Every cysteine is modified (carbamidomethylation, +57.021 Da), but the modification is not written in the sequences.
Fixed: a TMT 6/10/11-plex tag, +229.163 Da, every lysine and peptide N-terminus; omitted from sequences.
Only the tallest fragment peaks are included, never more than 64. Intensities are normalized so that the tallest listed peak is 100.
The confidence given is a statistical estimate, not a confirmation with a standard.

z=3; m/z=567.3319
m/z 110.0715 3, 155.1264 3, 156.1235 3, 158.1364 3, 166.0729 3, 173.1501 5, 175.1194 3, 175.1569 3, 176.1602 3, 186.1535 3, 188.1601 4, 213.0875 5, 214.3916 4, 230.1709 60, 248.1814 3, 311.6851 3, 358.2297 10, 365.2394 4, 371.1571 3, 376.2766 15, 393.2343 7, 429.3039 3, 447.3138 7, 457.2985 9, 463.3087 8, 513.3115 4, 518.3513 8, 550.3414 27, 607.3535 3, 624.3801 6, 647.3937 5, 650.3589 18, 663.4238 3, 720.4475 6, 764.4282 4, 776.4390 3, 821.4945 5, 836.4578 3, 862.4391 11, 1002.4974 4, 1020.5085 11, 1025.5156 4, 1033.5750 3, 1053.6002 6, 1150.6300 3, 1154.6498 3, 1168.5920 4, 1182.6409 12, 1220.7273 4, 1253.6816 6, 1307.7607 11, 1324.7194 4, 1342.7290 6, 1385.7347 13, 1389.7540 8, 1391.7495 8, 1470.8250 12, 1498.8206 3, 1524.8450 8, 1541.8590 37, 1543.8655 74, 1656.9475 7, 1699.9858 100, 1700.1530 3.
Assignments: y1 = 376.28; y2 = 447.31; y3 = 518.35; y4 = 647.39; y5 = 776.44; y7 = 1220.73; y8 = 1307.76; b1 = 393.23; b5 = 1053.60; b6 = 1182.64; b7 = 1253.68; b8 = 1324.72; y2-H2O = 429.30; a1 = 365.24; a6 = 1154.65; parent = 1699.99; tag ion = 230.17
Top candidate: YSSKEEAAK
Probability correct: 0.90
Precursor error: -1.3 ppm
Matched intensity: 41%
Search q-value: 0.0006
Protein match: Trinucleotide repeat-containing gene 6C protein (TNRC6C, Q9HCJ0)

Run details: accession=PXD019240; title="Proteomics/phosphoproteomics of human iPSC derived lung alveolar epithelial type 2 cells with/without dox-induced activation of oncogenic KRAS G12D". This sample is of Homo sapiens origin. Recorded for this sample: strain: iPSC line with NKX2-1 GFP and SFTPC tdTomato reporters; material: iPSC-derived alveolar epithelial type 2 cells; genotype: doxycycline-inducible KRAS G12D in AAVS1; extract: whole proteome; tmt mix: doxycycline vs vehicle. Digestion protease: trypsin. For these measurements the instrument was Q Exactive HF-X. The peak lists were processed by MaxQuant, which moves fragments of known charge to their 1+ m/z.